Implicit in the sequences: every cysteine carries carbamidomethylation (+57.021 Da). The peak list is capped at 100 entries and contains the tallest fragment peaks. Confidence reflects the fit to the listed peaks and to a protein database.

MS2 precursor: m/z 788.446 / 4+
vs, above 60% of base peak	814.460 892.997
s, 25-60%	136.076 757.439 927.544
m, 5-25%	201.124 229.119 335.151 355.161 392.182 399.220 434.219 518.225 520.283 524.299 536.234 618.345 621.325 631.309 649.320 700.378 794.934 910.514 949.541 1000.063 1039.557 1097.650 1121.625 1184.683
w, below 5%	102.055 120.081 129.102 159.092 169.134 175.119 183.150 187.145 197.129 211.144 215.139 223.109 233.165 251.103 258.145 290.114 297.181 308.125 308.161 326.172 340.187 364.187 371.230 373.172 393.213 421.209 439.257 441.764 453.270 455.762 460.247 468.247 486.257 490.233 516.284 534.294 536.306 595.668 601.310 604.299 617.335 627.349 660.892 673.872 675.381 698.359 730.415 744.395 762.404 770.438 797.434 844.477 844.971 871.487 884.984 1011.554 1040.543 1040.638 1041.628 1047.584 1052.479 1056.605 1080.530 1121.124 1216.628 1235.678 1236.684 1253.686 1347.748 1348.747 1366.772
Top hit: VFRAPEPLELTLPVELLADTRVTQSSIR
Estimated probability: 99%
Chemical formula: C141H236N38O43
Bond coverage: 14 of 27
From protein: BPI fold-containing family B member 2 (BPIFB2, Q8N4F0)
Protein positions: 101-128
Protein's organism: Homo sapiens
Order taken from the database: V1-E6, A18-D19, T20-I27
Peak labels: 102.055 (Imm-E) | 120.081 (Imm-F) | 175.119 (y1+) | 308.161 (int. PVE-H2O) | 326.172 (int. PVE) | 340.187 (int. EPL) | 399.220 (b7++) | 439.257 (int. LPVE) | 453.270 (int. PLEL) | 455.762 (b8++) | 520.283 (b9++) | 524.299 (y9++) | 595.668 (y16+++) | 617.335 (y11++) | 618.345 (b11-H2O++) | 627.349 (b11++) | 673.872 (y12++) | 675.381 (b12-NH3++) | 700.378 (b6+) | 730.415 (y13++) | 794.934 (y14++) | 797.434 (b7+) | 844.477 (y15++) | 844.971 (y15++ isotope) | 892.997 (y16++) | 910.514 (b8+) | 949.541 (y17++) | 1000.063 (y18++) | 1039.557 (b9+) | 1047.584 (y9+) | 1056.605 (y19++) | 1121.124 (y20++) | 1216.628 (y11-NH3+) | 1235.678 (b11-H2O+) | 1236.684 (b11-H2O+ isotope) | 1253.686 (b11+) | 1366.772 (b12+)

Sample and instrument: Organism(s): Homo sapiens. The sample: material: stimulated saliva; extract: LysC and trypsin digest; method: nano-LC C18 reversed phase, Q Exactive HF, top12 DDA HCD. The peptides result from digestion with trypsin. These are HCD spectra.